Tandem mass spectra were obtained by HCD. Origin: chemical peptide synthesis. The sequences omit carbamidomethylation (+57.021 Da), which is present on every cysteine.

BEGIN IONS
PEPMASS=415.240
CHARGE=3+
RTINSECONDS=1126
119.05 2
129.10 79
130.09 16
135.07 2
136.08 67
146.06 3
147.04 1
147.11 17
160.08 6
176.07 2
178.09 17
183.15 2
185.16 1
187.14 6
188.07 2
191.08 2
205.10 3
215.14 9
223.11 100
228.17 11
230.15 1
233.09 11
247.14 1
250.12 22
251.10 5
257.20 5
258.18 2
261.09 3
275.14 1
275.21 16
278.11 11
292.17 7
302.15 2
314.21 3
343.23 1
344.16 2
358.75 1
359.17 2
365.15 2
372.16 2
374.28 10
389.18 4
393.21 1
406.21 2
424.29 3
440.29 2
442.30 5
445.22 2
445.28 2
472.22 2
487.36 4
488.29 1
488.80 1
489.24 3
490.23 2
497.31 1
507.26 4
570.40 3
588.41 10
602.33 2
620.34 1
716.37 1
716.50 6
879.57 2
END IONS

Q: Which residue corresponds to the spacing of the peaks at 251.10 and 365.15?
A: The spacing of 114.05 matches asparagine (N), whose residue mass is 114.04.

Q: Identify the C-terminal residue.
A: Lysine, i.e. K.

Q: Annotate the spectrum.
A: 147.11 (y1), 275.21 (y2), 374.28 (y3), 487.36 (y4), 588.41 (y5), 716.50 (y6), 358.75 (y6++), 879.57 (y7), 440.29 (y7++), 497.31 (y8++), 251.10 (b2), 365.15 (b3), 129.10 (y1-H2O), 130.09 (y1-NH3), 257.20 (y2-H2O), 258.18 (y2-NH3), 570.40 (y5-H2O), 488.80 (y8-NH3++), 233.09 (b2-H2O), 223.11 (a2), 187.14 (internal-TI-CO), 215.14 (internal-TI), 228.17 (internal-VK), 230.15 (internal-KT), 250.12 (internal-YN-CO), 278.11 (internal-YN), 292.17 (internal-YK), 314.21 (internal-TIV), 343.23 (internal-KTI), 393.21 (internal-YKT), 406.21 (internal-NYK), 442.30 (internal-KTIV), 507.26 (internal-NYKT), 136.08 (imm(Y))

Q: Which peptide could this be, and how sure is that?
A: {"SYNYKTIVKK": "99%"}

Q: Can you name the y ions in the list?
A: y1, y2, y3, y4, y5, y6, y7 and y8.

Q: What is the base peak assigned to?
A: Peak at m/z 223.11, assigned a2: the first 2 residues (SY), charge 1+, minus CO.

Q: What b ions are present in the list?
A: b2 and b3.